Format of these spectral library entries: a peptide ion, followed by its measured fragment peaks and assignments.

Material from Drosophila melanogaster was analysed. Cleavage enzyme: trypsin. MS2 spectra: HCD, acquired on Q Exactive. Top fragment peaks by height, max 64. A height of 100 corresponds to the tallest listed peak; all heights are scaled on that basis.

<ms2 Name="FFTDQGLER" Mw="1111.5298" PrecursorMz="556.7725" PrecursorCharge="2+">
<moz>101.071 102.055 103.054 110.072 120.081 129.102 130.086 131.081 136.076 143.118 147.113 158.093 159.076 169.134 173.129 175.119 176.106 185.165 199.180 201.123 213.160 215.139 216.097 217.082 218.149 221.128 227.175 228.135 233.131 233.165 242.150 243.133 249.125 267.149 276.166 287.134 289.186 295.143 304.161 357.177 400.222 417.246 474.270 474.734 512.257 530.331 584.314 585.299 602.325 625.331 658.382 717.351 721.363 757.457 774.371 800.379 801.373 818.399 828.385 871.498 886.500 947.458 965.467 999.588</moz>
<height>5 2 3 2 100 6 2 3 4 2 4 2 3 1 2 12 1 3 10 2 3 2 1 2 2 2 5 1 2 2 2 2 3 33 3 2 1 6 3 2 2 3 9 1 1 2 3 6 22 1 2 11 2 2 2 2 2 37 4 3 5 2 6 2</height>
<annotation>"Q immonium" "E immonium" "" "" "F immonium" "" "" "" "" "" "" "y1-NH3+" "" "" "" "y1+" "" "" "" "" "" "internal LE-CO" "" "internal TD" "" "internal FT-CO" "" "" "" "" "" "internal LE" "internal FT" "a2+" "" "y2-NH3+" "" "b2+" "y2+" "" "y3-NH3+" "y3+" "y4+" "" "" "" "y5-H2O+" "y5-NH3+" "y5+" "" "" "y6+" "" "" "" "" "y7-NH3+" "y7+" "" "" "" "y8-H2O+" "y8+" ""</annotation>
</ms2>
Estimated confidence: firm

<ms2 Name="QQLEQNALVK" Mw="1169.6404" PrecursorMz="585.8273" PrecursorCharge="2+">
<moz>101.071 102.055 110.071 120.081 128.082 129.066 129.102 130.086 136.075 146.092 147.113 150.055 151.063 157.097 159.091 167.080 175.119 185.092 195.075 211.119 212.102 214.053 215.138 219.149 239.114 240.097 243.133 244.165 246.181 249.090 257.123 299.171 306.113 308.160 314.144 325.186 330.128 353.179 359.265 397.692 410.206 425.177 430.301 460.738 478.225 544.343 549.262 556.269 576.821 655.376 672.401 678.307 700.374 723.338 783.429 794.378 795.372 801.438 865.386 907.463 914.530 921.404 922.406 938.490</moz>
<height>30 17 17 100 19 48 56 37 20 22 75 26 28 23 10 10 35 21 12 13 16 30 11 54 32 70 17 30 34 23 19 14 13 11 11 14 10 23 17 12 10 22 13 11 14 13 34 13 35 16 29 30 16 23 12 32 29 51 20 27 24 41 93 14</height>
<annotation>"a1+" "E immonium" "" "" "" "" "y1-H2O+" "y1-NH3+" "" "" "y1+" "" "" "" "" "" "" "" "" "" "" "" "" "" "b2-H2O+" "b2-NH3+" "" "" "y2+" "" "b2+" "internal NAL" "" "" "internal QNA" "" "" "b3-NH3+" "y3+" "" "" "" "y4+" "" "" "y5+" "" "" "precursor-H2O++" "y6-NH3+" "y6+" "" "" "b6-H2O+" "y7-H2O+" "b7-H2O+" "" "y7+" "" "b8-H2O+" "y8+" "" "" ""</annotation>
</ms2>
Estimated confidence: firm

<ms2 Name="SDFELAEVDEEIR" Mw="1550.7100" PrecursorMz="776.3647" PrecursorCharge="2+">
<moz>101.071 102.056 110.072 120.081 129.103 130.087 136.076 147.113 157.061 157.134 158.092 159.092 159.113 169.097 169.134 175.072 175.119 183.150 185.128 187.108 187.144 197.129 199.181 201.087 201.123 203.067 215.139 216.098 217.082 227.176 235.108 243.134 249.124 263.102 268.093 277.119 286.103 288.203 304.129 332.127 336.120 350.135 374.123 390.203 392.145 417.247 433.171 451.183 461.169 479.178 546.289 547.302 592.259 661.316 663.306 713.396 760.384 850.492 871.417 889.427 960.464 1073.549 1184.588 1202.593</moz>
<height>4 6 5 100 10 5 25 7 6 3 4 4 13 3 3 5 20 4 4 5 4 5 5 4 4 15 7 3 5 3 6 6 11 5 4 35 6 21 4 4 3 23 4 9 6 6 4 6 5 18 25 5 4 20 3 11 26 3 5 41 69 36 4 11</height>
<annotation>"" "E immonium" "" "F immonium" "" "" "" "" "" "internal LA-CO" "y1-NH3+" "" "" "" "" "a2+" "y1+" "" "internal LA" "" "" "" "" "internal AE" "" "b2+" "internal EL-CO" "" "" "" "internal DF-CO" "internal EL" "internal FE-CO" "internal DF" "" "internal FE" "" "y2+" "" "b3-H2O+" "" "b3+" "" "internal FEL" "internal DFE" "y3+" "" "a4+" "b4-H2O+" "b4+" "y4+" "" "b5+" "y5+" "" "" "y6+" "" "y7-H2O+" "y7+" "y8+" "y9+" "y10-H2O+" "y10+"</annotation>
</ms2>
Estimated confidence: firm

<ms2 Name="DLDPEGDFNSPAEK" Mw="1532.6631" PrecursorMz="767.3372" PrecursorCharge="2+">
<moz>102.055 116.071 120.081 129.102 130.086 136.076 147.112 169.097 171.076 173.128 175.119 183.112 185.092 189.086 199.107 201.123 213.087 227.102 229.118 240.133 258.145 276.155 284.123 284.159 298.139 302.171 315.177 342.128 344.144 347.192 399.150 444.244 478.240 514.175 531.276 586.765 595.768 641.304 642.308 645.320 660.260 729.279 730.279 740.370 741.376 747.294 792.386 811.413 812.409 898.455 899.444 907.415 964.434 1013.466 1014.469 1044.435 1075.471 1093.478 1143.508 1173.512 1190.530 1230.544 1305.564 1331.591</moz>
<height>8 3 6 8 5 3 12 4 5 28 6 5 11 4 24 100 9 26 37 3 8 7 8 3 8 4 13 6 13 4 16 42 3 3 18 5 44 7 8 13 3 3 3 6 6 8 18 3 5 5 11 9 47 5 13 3 5 22 6 3 32 11 3 9</height>
<annotation>"E immonium" "" "F immonium" "y1-H2O+" "y1-NH3+" "" "y1+" "internal PA" "" "" "" "" "internal SP" "" "internal PE-CO" "a2+" "internal DP" "internal PE" "b2+" "" "y2-H2O+" "y2+" "internal PEG" "" "internal PAE" "" "" "internal DPE" "b3+" "y3+" "internal DPEG" "y4+" "" "" "y5+" "y11-H2O++" "y11++" "" "" "y6+" "internal PEGDFN" "" "" "" "" "" "y7+" "" "" "" "" "y8+" "y9+" "" "" "" "y10-H2O+" "y10+" "" "y11-NH3+" "y11+" "" "y12+" ""</annotation>
</ms2>
Estimated confidence: firm

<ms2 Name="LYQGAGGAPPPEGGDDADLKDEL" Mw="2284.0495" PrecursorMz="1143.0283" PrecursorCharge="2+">
<moz>101.071 129.102 136.075 186.087 249.159 257.124 277.153 292.128 314.145 325.186 349.149 354.139 375.163 377.143 382.208 397.183 399.233 405.212 420.186 421.209 425.177 427.230 431.227 432.185 442.203 462.237 488.248 504.266 538.260 555.285 560.238 572.282 590.292 605.265 617.351 629.307 647.313 650.277 668.248 673.332 690.356 700.339 718.351 719.333 735.832 757.259 765.302 784.358 797.347 854.314 951.365 996.430 1147.509 1192.550 1288.709 1289.667 1290.640 1291.609 1307.570 1373.605 1436.623 1470.660 1549.702 1567.710</moz>
<height>29 28 41 11 24 18 13 17 22 8 14 55 8 9 9 9 11 17 10 14 57 16 9 9 10 13 17 21 13 10 8 8 10 8 12 8 9 17 9 13 12 27 19 9 9 9 22 19 8 16 39 10 15 15 11 11 15 9 17 24 9 40 10 100</height>
<annotation>"Q immonium" "" "Y immonium" "internal QG" "a2+" "internal QGA" "b2+" "internal YQ" "internal QGAG" "" "internal YQG" "" "" "" "" "" "" "b3+" "internal YQGA" "internal PPPE" "" "" "" "" "" "b4+" "" "y4+" "" "" "" "b6-H2O+" "b6+" "" "y5+" "b7-H2O+" "b7+" "" "" "" "a8+" "b8-H2O+" "b8+" "" "y14++" "" "" "y15++" "" "" "" "" "y11+" "" "" "" "" "" "" "y13+" "" "y14+" "y15-H2O+" "y15+"</annotation>
</ms2>
Estimated confidence: firm

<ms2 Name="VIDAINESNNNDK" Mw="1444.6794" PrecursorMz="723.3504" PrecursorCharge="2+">
<moz>101.071 110.072 129.066 129.102 130.086 136.076 147.113 155.118 175.119 183.112 185.165 197.055 201.123 204.134 212.139 213.160 226.082 229.118 240.134 244.093 253.094 262.082 280.093 281.090 298.102 300.156 311.170 319.161 323.135 328.187 333.119 338.111 351.129 369.140 399.225 422.167 425.214 440.175 490.223 511.249 532.272 576.319 604.267 647.299 673.814 690.856 691.303 748.345 820.338 834.374 835.383 836.371 905.409 917.360 922.414 934.386 1004.479 1036.448 1047.472 1107.496 1108.481 1118.502 1164.508 1233.526</moz>
<height>15 24 12 48 12 24 24 26 16 14 79 23 9 30 9 25 9 10 100 10 11 11 18 19 15 19 17 25 10 51 13 17 31 13 26 14 16 9 9 9 11 13 10 12 10 15 24 16 12 13 26 11 28 15 25 47 15 16 18 20 9 11 11 22</height>
<annotation>"" "" "" "y1-H2O+" "y1-NH3+" "" "y1+" "" "" "" "a2+" "" "" "" "" "b2+" "" "" "" "" "" "" "" "" "" "internal IDA" "" "" "" "b3+" "" "" "" "" "b4+" "" "" "" "y4+" "" "" "" "y5+" "" "y12++" "" "y6+" "" "y7+" "" "" "" "" "y8-NH3+" "" "y8+" "" "" "y9+" "" "" "y10+" "" "y11+"</annotation>
</ms2>
Estimated confidence: firm